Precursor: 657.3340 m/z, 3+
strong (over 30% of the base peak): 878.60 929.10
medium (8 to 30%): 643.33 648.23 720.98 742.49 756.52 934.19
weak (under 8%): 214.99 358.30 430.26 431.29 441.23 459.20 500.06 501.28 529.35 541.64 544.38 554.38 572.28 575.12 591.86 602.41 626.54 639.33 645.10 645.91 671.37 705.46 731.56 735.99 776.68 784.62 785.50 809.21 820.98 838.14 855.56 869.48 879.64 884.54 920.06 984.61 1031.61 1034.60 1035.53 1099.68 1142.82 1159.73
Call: ITDEAYETFLK(cam)NEIAR 0.40; alternatively ITDEAYE(cam)TFLKNEIAR 0.30; alternatively anything else 0.30
Localization is not certain.
Neutral mass: 1968.980 Da
What each peak is (best match): {"214.99": "b2", "459.20": "b4", "575.12": "y9^2", "602.41": "y5", "639.33": "y10^2", "720.98": "y11^2", "756.52": "y12^2", "820.98": "y13^2", "869.48": "y14-18^2", "878.60": "y14^2", "920.06": "y15-18^2", "929.10": "y15^2"}

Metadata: The sample comes from Staphylococcus aureus subsp. aureus str. Newman. Sample conditions: strain: Newman; material: cells; medium: chemically defined medium without methionine; treatment: methionine addition after methionine deprivation; dose: 10 mM methionine. Digestion was done with trypsin. MS2 resolution: low (0.5 m/z tolerance).